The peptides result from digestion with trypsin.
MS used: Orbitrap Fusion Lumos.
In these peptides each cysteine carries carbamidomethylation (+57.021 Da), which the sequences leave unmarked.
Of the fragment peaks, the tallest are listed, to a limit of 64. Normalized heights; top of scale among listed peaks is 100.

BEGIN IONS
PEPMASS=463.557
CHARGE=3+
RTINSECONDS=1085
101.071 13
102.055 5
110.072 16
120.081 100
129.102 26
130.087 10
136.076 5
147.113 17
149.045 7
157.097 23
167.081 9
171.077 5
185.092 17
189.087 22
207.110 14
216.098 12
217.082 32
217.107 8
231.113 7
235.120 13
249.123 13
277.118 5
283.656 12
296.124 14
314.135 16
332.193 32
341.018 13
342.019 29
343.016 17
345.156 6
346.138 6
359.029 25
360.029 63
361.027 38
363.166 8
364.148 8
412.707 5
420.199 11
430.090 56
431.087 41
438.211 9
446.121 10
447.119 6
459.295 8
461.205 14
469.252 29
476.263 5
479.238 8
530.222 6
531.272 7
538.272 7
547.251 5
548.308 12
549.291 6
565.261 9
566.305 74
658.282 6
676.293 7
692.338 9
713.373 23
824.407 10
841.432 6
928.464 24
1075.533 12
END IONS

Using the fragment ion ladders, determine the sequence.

Precursor record: m/z 463.557 | charge 3+ | neutral mass 1387.649 Da.

y ladder, read from the C-terminal end, beginning with water plus a proton (19.018):
y1 147.113: +128.095 = K
y3 332.193: +185.080 = a gap that fits A + N, or G + Q (order open)
y4 469.252: +137.059 = H
y5 566.305: +97.053 = P
y6 713.373: +147.068 = F
y7 841.432: +128.059 = Q
y8 928.464: +87.032 = S
y9 1075.533: +147.069 = F
Subtracting the last y ion from MH+: 313.12 = a gap, left open

b ladder as read from the N-terminus, with a proton (1.007) as the base:
b2 185.092: +184.085 = a gap that fits P + S (order open)
b3 314.135: +129.043 = E
b4 461.205: +147.070 = F
b6 676.293: +215.088 = a gap that fits N + T, or Q + S (order open)

Sequence with mass gaps: <184.085>EFSQFPH<185.080>K.

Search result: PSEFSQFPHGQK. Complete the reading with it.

184.085 = PS (calculated 184.085)
185.080 = GQ (calculated 185.080)
Whole peptide: calculated 1387.652 Da, measured 1387.649.

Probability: 99%
Annotated peaks: 101.071 Imm-Q; 102.055 Imm-E; 110.072 Imm-H; 120.081 Imm-F; 129.102 y1-18; 130.087 y1-17; 147.113 y1; 157.097 a2; 167.081 b2-18; 185.092 b2; 189.087 internal SE-28; 216.098 internal SQ; 217.082 internal SE; 235.120 internal PH; 249.123 internal EF-28; 277.118 internal EF; 283.656 y5^2; 296.124 b3-18; 314.135 b3; 332.193 y3; 345.156 internal FSQ-18; 346.138 internal SEF-18; 363.166 internal FSQ; 364.148 internal SEF; 412.707 y7-17^2; 420.199 internal PHGQ; 461.205 b4; 469.252 y4; 530.222 b5-18; 538.272 y9^2; 566.305 y5; 658.282 b6-18; 676.293 b6; 713.373 y6; 824.407 y7-17; 841.432 y7; 928.464 y8; 1075.533 y9